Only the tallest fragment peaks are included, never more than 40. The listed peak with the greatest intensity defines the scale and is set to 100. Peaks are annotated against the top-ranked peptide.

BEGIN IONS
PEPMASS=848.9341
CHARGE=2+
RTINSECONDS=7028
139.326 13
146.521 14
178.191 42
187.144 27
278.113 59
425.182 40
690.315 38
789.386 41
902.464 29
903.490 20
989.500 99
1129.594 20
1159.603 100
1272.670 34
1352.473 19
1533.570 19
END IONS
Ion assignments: y6 (690.315), y7 (789.386), y8 (902.464), y9 (989.500), y11 (1159.603), b2 (278.113), b3 (425.182)
Candidate peptides:
#1 YNFLGISIVGQSNER [99%]
Modified residues: none | Chemical formula: C75H117N21O24 | Matched intensity: 66% | Backbone bonds with an ion: 7 of 14 | Neutral mass: 1695.854 Da | Residues whose order the peaks leave open: Y1-N2, G5-I6, G10-R15

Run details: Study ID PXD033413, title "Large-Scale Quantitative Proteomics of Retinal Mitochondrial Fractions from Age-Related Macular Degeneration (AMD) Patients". Species of origin: Homo sapiens. Label-free quantitative proteomics of organelle (mitochondria)-enriched fractions of retinal pigment epithelium from human donor eyes, comparing donors without AMD (Minnesota Grading System stage 1) with donors with early AMD (stage 2). The aim is to find dysregulation of the RPE mitochondrial proteome during the transition from healthy aging to early AMD. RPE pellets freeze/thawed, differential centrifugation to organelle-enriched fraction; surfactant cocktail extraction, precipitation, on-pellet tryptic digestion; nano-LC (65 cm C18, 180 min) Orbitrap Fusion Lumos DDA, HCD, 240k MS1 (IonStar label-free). Sample details: material: retinal pigment epithelium, organelle-enriched fraction; clinical group: early AMD (Minnesota Grading System stage 2). Protease for the digest: trypsin. Mass spectrometer: Orbitrap Fusion Lumos.